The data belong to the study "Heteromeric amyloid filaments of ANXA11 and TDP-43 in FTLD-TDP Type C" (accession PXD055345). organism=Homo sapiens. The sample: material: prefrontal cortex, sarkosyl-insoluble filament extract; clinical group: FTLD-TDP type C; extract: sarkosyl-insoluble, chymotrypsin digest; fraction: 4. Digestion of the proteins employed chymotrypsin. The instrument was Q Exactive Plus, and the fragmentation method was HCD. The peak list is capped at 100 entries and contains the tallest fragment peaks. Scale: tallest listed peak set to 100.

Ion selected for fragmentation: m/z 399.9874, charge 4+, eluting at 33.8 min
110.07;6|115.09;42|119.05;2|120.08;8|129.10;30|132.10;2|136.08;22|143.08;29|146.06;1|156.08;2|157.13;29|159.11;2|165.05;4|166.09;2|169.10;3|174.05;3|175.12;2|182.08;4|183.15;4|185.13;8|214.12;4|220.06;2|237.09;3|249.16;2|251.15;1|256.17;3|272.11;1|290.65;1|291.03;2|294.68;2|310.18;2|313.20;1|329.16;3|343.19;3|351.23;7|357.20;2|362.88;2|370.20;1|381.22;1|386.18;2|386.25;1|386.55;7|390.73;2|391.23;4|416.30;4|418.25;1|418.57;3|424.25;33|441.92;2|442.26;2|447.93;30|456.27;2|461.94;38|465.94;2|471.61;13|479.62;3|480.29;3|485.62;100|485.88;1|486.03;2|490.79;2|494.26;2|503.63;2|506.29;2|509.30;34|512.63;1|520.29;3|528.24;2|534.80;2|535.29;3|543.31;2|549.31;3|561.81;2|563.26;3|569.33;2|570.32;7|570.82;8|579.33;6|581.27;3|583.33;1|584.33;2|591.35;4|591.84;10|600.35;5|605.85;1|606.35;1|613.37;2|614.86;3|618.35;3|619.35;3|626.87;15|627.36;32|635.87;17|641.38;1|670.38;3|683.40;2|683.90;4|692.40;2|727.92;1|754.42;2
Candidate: AAAIAGAVRDREKRL - 0.99
Calculated monoisotopic mass: 1595.9220 Da; Mass error: -0.9 ppm; Explained intensity: 59%; Source protein: SH3 and multiple ankyrin repeat domains protein 2 (SHANK2, Q9UPX8); Taxon: Homo sapiens; Precursor neutral mass: 1595.920 Da; Residues the ladder does not order: G6-D10, R11-E12, K13-R14
Identified fragments: a2 115.09, y1 132.10, b2 143.08, AI-CO internal 157.13, AI internal 185.13, b3 214.12, AAI internal 256.17, y5++ 351.23, y3 416.30, y11+++ 424.25, y12+++ 461.94, y13+++ 485.62, y14+++ 509.30, y10-H2O++ 591.35, y10-NH3++ 591.84, y10++ 600.35, y11-H2O++ 626.87, y11-NH3++ 627.36, y11++ 635.87, y12-H2O++ 683.40, y12-NH3++ 683.90, y13++ 727.92